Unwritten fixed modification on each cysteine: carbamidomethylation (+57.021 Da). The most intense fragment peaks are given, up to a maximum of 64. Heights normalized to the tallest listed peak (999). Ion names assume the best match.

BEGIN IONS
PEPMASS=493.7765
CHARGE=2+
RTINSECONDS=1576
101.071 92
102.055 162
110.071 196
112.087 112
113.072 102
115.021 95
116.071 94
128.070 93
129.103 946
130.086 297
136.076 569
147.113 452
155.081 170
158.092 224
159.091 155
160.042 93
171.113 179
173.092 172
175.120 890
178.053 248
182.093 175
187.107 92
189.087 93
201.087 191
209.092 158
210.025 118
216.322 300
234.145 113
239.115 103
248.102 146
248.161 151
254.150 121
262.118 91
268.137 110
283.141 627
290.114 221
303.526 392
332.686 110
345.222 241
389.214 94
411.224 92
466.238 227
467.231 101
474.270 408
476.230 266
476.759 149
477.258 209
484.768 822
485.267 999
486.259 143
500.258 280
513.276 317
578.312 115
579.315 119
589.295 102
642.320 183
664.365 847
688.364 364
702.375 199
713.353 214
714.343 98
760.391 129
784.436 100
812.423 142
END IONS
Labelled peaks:
y(1) +R: 175.12
y(3) +AV: 345.22
y(4) +E: 474.27
y(5) +D: 589.30
y(6) +L: 702.38
b(4): 513.28
b(5) +E: 642.32
b(6) +A: 713.35
b(7) +V: 812.42
y(1)-17: 158.09
b(2)-17: 268.14
a(1): 101.07
p-18^2+: 484.77
immonium E: 102.06
immonium R-17: 112.09
p-18^2+ iso1: 485.27
Ranking: {"QRLDEAVR": "very high"}
Modifications: none
Formula: C40H71N15O14
Error: +8.1 ppm
Matched intensity: 33%
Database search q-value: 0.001
Source protein: PspA/IM30 family protein (KB449_21300, A0ABT6TL28)
Protein positions: 59-66
Observed mass: 985.538 Da

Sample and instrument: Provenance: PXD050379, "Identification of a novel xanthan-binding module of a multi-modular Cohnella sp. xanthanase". Sample organism: Cohnella sp. Sample details: strain: 56 VKM B-36720; genome: JAZDQE000000000; material: culture supernatant (secretome); extract: in-gel tryptic digest. Proteins were subjected to digestion with trypsin. The fragmentation method was HCD, and the measurements were made on Q Exactive HF.